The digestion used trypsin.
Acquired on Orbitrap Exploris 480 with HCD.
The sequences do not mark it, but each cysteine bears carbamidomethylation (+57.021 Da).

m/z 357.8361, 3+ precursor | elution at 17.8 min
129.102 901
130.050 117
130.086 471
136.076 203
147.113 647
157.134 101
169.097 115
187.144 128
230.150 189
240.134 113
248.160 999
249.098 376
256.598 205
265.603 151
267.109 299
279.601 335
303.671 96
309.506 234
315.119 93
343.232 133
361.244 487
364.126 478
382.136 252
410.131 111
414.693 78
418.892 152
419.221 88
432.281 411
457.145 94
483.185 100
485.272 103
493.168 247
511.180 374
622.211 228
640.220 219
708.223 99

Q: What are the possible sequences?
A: EHDEEALTK (99%)

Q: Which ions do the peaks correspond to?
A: 248.16 y2, 129.10 y1-H2O, 147.11 y1, 361.24 y3, 364.13 b3-H2O, 130.09 y1-NH3, 432.28 y4, 249.10 b2-H2O, 511.18 b4, 267.11 b2, 382.14 b3, 493.17 b4-H2O, 622.21 b5-H2O, 640.22 b5, 230.15 y2-H2O, 343.23 y3-H2O, 483.19 a4

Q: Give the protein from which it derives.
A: calcium/calmodulin-dependent protein kinase (LOC113502491, A0A7E5WIA4), residues 364 to 372.

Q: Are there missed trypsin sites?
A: It has none.

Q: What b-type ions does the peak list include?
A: b2, b3, b4 and b5.

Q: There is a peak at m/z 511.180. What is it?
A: The signal at m/z 511.180 corresponds to b4, namely the first 4 residues (EHDE), charge 1+.